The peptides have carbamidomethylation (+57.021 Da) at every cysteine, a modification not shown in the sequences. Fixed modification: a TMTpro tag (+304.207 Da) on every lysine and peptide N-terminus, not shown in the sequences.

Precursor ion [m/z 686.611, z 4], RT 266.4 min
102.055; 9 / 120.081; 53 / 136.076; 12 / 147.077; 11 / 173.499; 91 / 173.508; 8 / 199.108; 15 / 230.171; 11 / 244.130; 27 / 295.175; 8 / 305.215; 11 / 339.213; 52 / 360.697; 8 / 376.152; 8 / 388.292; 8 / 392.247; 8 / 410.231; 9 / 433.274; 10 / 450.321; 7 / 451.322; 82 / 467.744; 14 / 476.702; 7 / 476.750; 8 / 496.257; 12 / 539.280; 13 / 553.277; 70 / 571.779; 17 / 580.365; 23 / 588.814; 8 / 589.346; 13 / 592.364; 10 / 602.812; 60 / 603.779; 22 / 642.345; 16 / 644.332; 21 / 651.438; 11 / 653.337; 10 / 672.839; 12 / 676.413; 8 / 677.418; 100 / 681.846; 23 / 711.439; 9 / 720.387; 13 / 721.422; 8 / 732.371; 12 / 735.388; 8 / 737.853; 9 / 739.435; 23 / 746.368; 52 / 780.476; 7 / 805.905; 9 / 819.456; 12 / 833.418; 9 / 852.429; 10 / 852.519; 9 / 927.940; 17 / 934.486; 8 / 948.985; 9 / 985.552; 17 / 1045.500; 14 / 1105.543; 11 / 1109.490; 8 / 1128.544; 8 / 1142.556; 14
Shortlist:
1. FHMVDGNVTGEFTDLVPEK (99%)
Mods: only the fixed ones
Theoretical neutral mass: 2742.4184 Da
Share of listed intensity explained: 58%
Organism: Mus musculus
Neutral mass: 2742.415 Da
Stretches of unproven order: F1-H2, F12-D14, L15-V16
Labelled peaks: imm. E = 102.06; imm. F = 120.08; b2++ = 295.18; tag ion = 305.22; y3++ = 339.21; b3++ = 360.70; b4++ = 410.23; y1 = 451.32; b5++ = 467.74; b6++ = 496.26; b7++ = 553.28; y2 = 580.37; b2 = 589.35; b8++ = 602.81; b9-H2O++ = 644.33; b9++ = 653.34; b10-H2O++ = 672.84; y3 = 677.42; b10++ = 681.85; b3 = 720.39; b11-NH3++ = 737.85; b11++ = 746.37; b4 = 819.46; b14++ = 927.94; b5 = 934.49; b7 = 1105.54

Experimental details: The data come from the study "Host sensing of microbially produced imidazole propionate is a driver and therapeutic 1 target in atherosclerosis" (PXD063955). The sample under study is from Mus musculus. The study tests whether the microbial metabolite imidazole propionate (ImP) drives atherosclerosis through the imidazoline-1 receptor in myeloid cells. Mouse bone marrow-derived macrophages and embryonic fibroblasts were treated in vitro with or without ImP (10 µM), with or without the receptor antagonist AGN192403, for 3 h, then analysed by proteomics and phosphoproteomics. Proteins were proteolysed with trypsin. Setup: Orbitrap Fusion, HCD.